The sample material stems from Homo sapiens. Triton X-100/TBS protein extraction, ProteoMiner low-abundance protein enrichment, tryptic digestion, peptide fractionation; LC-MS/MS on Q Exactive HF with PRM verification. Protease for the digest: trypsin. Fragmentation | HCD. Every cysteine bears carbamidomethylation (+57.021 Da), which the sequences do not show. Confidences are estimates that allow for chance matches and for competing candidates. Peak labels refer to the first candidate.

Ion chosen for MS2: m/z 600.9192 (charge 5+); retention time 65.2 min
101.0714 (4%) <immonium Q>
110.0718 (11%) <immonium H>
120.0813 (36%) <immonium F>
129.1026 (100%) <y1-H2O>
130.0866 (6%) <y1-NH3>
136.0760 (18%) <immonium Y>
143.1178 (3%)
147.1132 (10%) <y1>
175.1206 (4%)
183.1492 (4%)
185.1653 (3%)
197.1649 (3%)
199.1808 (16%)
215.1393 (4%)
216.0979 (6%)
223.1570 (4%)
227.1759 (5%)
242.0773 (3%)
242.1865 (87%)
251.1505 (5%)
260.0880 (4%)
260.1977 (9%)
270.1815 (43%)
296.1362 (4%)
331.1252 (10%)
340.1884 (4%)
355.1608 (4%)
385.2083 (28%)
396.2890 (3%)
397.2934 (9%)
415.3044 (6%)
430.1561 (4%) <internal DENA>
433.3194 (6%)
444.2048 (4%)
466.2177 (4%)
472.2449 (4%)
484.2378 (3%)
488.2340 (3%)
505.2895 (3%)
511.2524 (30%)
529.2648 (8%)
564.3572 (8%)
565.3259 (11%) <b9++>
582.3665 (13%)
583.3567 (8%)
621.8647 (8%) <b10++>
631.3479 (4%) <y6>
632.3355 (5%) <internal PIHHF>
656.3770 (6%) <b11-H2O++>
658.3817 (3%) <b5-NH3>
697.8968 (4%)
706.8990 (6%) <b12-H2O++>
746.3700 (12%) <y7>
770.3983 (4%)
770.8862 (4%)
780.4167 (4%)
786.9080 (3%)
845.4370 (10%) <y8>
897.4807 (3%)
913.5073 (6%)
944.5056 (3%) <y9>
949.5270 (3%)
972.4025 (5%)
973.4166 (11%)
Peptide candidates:
1) [Carbamyl]-RKPIHHFLGISTFSQYTVVDENAVAK (probable, 90%)
Theoretical neutral mass: 2999.5617 Da; Precursor mass error: -0.7 ppm; Share of listed intensity explained: 38%; Organism: Homo sapiens; Neutral mass: 2999.560 Da